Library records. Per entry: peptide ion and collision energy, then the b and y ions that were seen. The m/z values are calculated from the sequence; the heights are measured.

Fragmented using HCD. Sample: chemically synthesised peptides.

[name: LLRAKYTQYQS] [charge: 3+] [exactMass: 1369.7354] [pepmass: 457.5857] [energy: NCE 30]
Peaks
[106.050, 100.0] "y1"
[227.175, 12.0] "b2"
[234.108, 6.0] "y2"
[291.708, 4.0] "b5++"
[373.240, 11.0] "b6++"
[383.277, 12.0] "b3"
[423.763, 17.0] "b7++"
[454.314, 9.0] "b4"
[487.793, 49.0] "b8++"
[569.324, 46.0] "b9++"
[582.409, 21.0] "b5"
[633.354, 7.0] "b10++"
[745.472, 17.0] "b6"
[846.520, 6.0] "b7"
[974.578, 8.0] "b8"
[1137.641, 2.0] "b9"

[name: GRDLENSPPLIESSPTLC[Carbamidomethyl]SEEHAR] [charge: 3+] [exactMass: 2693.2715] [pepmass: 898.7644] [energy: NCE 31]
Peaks
[175.119, 8.0] "y1"
[214.130, 1.0] "b2"
[246.156, 7.0] "y2"
[286.145, 1.0] "b5++"
[329.157, 2.0] "b3"
[364.670, 2.0] "y6++"
[383.215, 15.0] "y3"
[386.683, 5.0] "b7++"
[435.209, 18.0] "b8++"
[442.241, 3.0] "b4"
[444.685, 5.0] "y7++"
[483.736, 34.0] "b9++"
[501.227, 7.0] "y8++"
[512.258, 12.0] "y4"
[540.278, 20.0] "b10++"
[551.751, 4.0] "y9++"
[571.283, 11.0] "b5"
[596.820, 16.0] "b11++"
[600.277, 50.0] "y10++"
[641.300, 9.0] "y5"
[643.793, 10.0] "y11++"
[661.341, 12.0] "b12++"
[685.326, 12.0] "b6"
[687.309, 4.0] "y12++"
[704.857, 3.0] "b13++"
[728.332, 26.0] "y6"
[748.373, 1.0] "b14++"
[751.831, 2.0] "y13++"
[772.358, 47.0] "b7"
[808.373, 2.0] "y14++"
[869.411, 4.0] "b8"
[888.363, 45.0] "y7"
[961.967, 9.0] "y17++"
[1001.447, 22.0] "y8"
[1079.548, 56.0] "b10"
[1102.495, 18.0] "y9"
[1192.632, 15.0] "b11"
[1199.547, 100.0] "y10"
[1286.579, 20.0] "y11"
[1321.675, 13.0] "b12"
[1373.611, 29.0] "y12"
[1408.707, 6.0] "b13"
[1495.739, 14.0] "b14"
[1502.654, 20.0] "y13"
[1615.738, 5.0] "y14"
[1728.822, 1.0] "y15"
[1825.875, 2.0] "y16"

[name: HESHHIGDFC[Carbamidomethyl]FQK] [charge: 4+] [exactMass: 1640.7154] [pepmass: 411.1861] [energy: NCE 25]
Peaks
[147.113, 7.0] "y1"
[211.624, 2.0] "y3++"
[267.109, 6.0] "b2"
[275.171, 6.0] "y2"
[291.639, 3.0] "y4++"
[305.135, 6.0] "b8+++"
[314.633, 16.0] "b5++"
[371.175, 11.0] "b6++"
[399.686, 5.0] "b7++"
[422.240, 37.0] "y3"
[457.199, 100.0] "b8++"
[491.200, 5.0] "b4"
[530.733, 35.0] "b9++"
[582.270, 14.0] "y4"
[610.749, 8.0] "b10++"
[628.259, 6.0] "b5"

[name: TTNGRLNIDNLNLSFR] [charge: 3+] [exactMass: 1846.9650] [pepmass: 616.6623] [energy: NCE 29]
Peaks
[175.119, 5.0] "y1"
[203.103, 23.0] "b2"
[322.187, 5.0] "y2"
[375.219, 1.0] "y6++"
[379.201, 4.0] "b7++"
[409.219, 23.0] "y3"
[435.743, 2.0] "b8++"
[493.257, 7.0] "b9++"
[522.303, 26.0] "y4"
[530.268, 2.0] "b5"
[546.296, 1.0] "y9++"
[550.278, 10.0] "b10++"
[606.820, 8.0] "b11++"
[636.346, 66.0] "y5"
[643.352, 2.0] "b6"
[663.842, 2.0] "b12++"
[720.384, 3.0] "b13++"
[737.910, 1.0] "y12++"
[749.430, 16.0] "y6"
[757.395, 16.0] "b7"
[766.421, 20.0] "y13++"
[823.442, 100.0] "y14++"
[863.473, 18.0] "y7"
[870.479, 8.0] "b8"
[873.966, 14.0] "y15++"
[978.500, 18.0] "y8"
[985.506, 11.0] "b9"
[1099.549, 15.0] "b10"
[1212.633, 2.0] "b11"

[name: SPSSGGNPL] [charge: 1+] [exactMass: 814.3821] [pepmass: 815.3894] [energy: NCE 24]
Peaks
[229.155, 16.0] "y2"
[343.198, 5.0] "y3"
[359.156, 2.0] "b4"
[416.178, 3.0] "b5"
[457.241, 3.0] "y5"
[473.199, 5.0] "b6"
[544.273, 10.0] "y6"
[587.242, 100.0] "b7"
[631.305, 9.0] "y7"
[684.295, 6.0] "b8"
[728.357, 3.0] "y8"

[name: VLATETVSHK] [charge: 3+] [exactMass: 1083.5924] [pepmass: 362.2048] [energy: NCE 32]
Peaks
[147.113, 17.0] "y1"
[213.160, 37.0] "b2"
[235.640, 1.0] "y4++"
[284.172, 58.0] "y2"
[350.685, 3.0] "y6++"
[371.204, 100.0] "y3"
[385.245, 3.0] "b4"
[401.209, 16.0] "y7++"
[436.727, 5.0] "y8++"
[470.272, 41.0] "y4"
[514.287, 2.0] "b5"
[571.320, 86.0] "y5"
[700.362, 50.0] "y6"
[801.410, 35.0] "y7"
[872.447, 15.0] "y8"

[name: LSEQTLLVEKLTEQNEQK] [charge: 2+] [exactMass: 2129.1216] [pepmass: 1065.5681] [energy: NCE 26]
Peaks
[275.171, 37.9] "y2"
[518.257, 30.3] "y4"
[559.272, 22.7] "b5"
[646.315, 39.4] "y5"
[672.356, 43.9] "b6"
[673.352, 24.2] "y11++"
[775.358, 31.8] "y6"
[785.440, 43.9] "b7"
[876.406, 60.6] "y7"
[884.509, 28.8] "b8"
[965.510, 25.8] "y16++"
[989.490, 68.2] "y8"
[1009.026, 27.3] "y17++"
[1013.551, 28.8] "b9"
[1117.585, 68.2] "y9"
[1246.627, 100.0] "y10"
[1254.730, 47.0] "b11"
[1345.696, 87.9] "y11"
[1355.778, 21.2] "b12"
[1458.780, 92.4] "y12"
[1484.821, 34.8] "b13"
[1571.864, 18.2] "y13"
[1672.912, 25.8] "y14"
[1855.965, 28.8] "b16"

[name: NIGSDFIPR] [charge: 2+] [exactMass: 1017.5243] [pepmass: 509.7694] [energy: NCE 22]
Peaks
[228.134, 42.0] "b2"
[272.172, 11.0] "y2"
[285.156, 3.0] "b3"
[372.188, 2.0] "b4"
[385.256, 3.0] "y3"
[452.748, 6.0] "y8++"
[532.324, 5.0] "y4"
[647.351, 5.0] "y5"
[734.383, 8.0] "y6"
[747.367, 1.0] "b7"
[791.405, 100.0] "y7"

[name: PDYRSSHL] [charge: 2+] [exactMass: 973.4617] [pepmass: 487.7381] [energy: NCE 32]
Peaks
[132.102, 18.0] "y1"
[213.087, 26.0] "b2"
[269.161, 21.0] "y2"
[381.698, 100.0] "y6++"
[422.191, 49.0] "b7++"
[439.212, 7.0] "y7++"
[532.251, 7.0] "b4"
[599.326, 6.0] "y5"
[706.315, 52.0] "b6"
[762.389, 43.0] "y6"
[843.374, 25.0] "b7"
[877.416, 59.0] "y7"

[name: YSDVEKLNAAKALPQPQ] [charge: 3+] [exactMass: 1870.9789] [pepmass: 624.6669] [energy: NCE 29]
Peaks
[147.076, 17.0] "y1"
[244.129, 100.0] "y2"
[251.103, 6.0] "b2"
[366.130, 7.0] "b3"
[465.198, 2.0] "b4"
[469.241, 3.0] "y4"
[594.241, 2.0] "b5"
[610.320, 1.0] "b11++"
[645.838, 5.0] "b12++"
[702.380, 6.0] "b13++"
[750.906, 2.0] "b14++"
[811.449, 2.0] "y15++"
[814.936, 10.0] "b15++"
[835.420, 2.0] "b7"
[854.965, 2.0] "y16++"
[949.463, 1.0] "b8"
[1020.500, 2.0] "b9"
[1091.537, 3.0] "b10"
[1403.753, 3.0] "b13"

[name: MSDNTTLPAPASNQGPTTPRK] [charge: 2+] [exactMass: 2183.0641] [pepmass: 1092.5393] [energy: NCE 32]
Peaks
[334.107, 2.0] "b3"
[400.267, 7.0] "y3"
[448.150, 3.0] "b4"
[501.314, 2.0] "y4"
[549.197, 2.0] "b5"
[627.333, 10.0] "y12++"
[650.245, 2.0] "b6"
[711.378, 8.0] "y14++"
[756.436, 6.0] "y7"
[763.329, 2.0] "b7"
[767.920, 5.0] "y15++"
[998.538, 3.0] "y9"
[1085.570, 4.0] "y10"
[1156.607, 3.0] "y11"
[1253.660, 31.0] "y12"
[1324.697, 7.0] "y13"
[1421.750, 100.0] "y14"
[1534.834, 6.0] "y15"
[1635.881, 4.0] "y16"

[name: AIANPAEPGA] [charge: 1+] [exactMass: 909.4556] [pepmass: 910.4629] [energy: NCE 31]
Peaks
[147.076, 28.0] "y2"
[185.128, 30.0] "b2"
[244.129, 100.0] "y3"
[256.166, 20.0] "b3"
[370.208, 38.0] "b4"
[373.172, 12.0] "y4"
[467.261, 18.0] "b5"
[538.298, 37.0] "b6"
[541.262, 62.0] "y6"
[667.341, 67.0] "b7"

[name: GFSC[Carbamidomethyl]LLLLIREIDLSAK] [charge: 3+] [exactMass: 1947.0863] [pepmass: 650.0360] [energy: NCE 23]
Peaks
[205.097, 17.0] "b2"
[292.129, 6.0] "b3"
[418.266, 6.0] "y4"
[452.160, 2.0] "b4"
[466.264, 5.0] "y8++"
[522.806, 8.0] "y9++"
[533.293, 1.0] "y5"
[565.244, 3.0] "b5"
[579.348, 13.0] "y10++"
[635.890, 22.0] "y11++"
[678.328, 3.0] "b6"
[692.432, 33.0] "y12++"
[748.974, 32.0] "y13++"
[775.420, 2.0] "y7"
[791.412, 2.0] "b7"
[828.990, 31.0] "y14++"
[872.505, 100.0] "y15++"
[904.496, 1.0] "b8"